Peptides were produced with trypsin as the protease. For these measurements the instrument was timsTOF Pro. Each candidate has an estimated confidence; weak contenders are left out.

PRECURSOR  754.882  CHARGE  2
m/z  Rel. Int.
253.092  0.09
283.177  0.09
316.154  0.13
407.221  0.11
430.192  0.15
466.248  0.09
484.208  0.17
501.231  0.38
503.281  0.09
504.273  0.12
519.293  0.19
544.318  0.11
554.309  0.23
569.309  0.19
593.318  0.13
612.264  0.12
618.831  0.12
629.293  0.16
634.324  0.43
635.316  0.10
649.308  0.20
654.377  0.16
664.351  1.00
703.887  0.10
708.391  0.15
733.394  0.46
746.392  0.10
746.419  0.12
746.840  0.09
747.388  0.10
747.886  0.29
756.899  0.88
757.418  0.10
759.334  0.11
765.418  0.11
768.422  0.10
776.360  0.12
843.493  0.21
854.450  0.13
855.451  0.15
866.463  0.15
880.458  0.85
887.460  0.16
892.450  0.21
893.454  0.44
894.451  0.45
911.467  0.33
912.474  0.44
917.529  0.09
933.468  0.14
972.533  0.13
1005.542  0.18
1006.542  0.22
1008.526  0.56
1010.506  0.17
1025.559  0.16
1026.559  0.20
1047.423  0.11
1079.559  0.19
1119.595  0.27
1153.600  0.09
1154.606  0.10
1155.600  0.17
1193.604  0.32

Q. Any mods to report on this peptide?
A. Yes. On the peptide: carbamidomethylation on C11.

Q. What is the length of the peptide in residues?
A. Residue count: 13.

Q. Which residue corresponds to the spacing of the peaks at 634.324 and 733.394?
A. The residue matching the gap of 99.070 is valine (V), residue mass 99.068.

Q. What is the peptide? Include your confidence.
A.
#1 TDVNAQFVDLC(+57.02)VK, 99%

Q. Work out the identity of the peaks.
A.
| m/z | ion |
|---|---|
| 519.293 | y4 |
| 634.324 | y5 +D |
| 733.394 | y6 +V |
| 880.458 | y7 +F |
| 1008.526 | y8 +Q |
| 1079.559 | y9 +A |
| 1193.604 | y10 +N |
| 316.154 | b3 +TDV |
| 430.192 | b4 +N |
| 501.231 | b5 +A |
| 629.293 | b6 +Q |
| 776.360 | b7 +F |
| 484.208 | b5-NH3 |
| 612.264 | b6-NH3 |
| 759.334 | b7-NH3 |

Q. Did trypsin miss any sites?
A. There are none.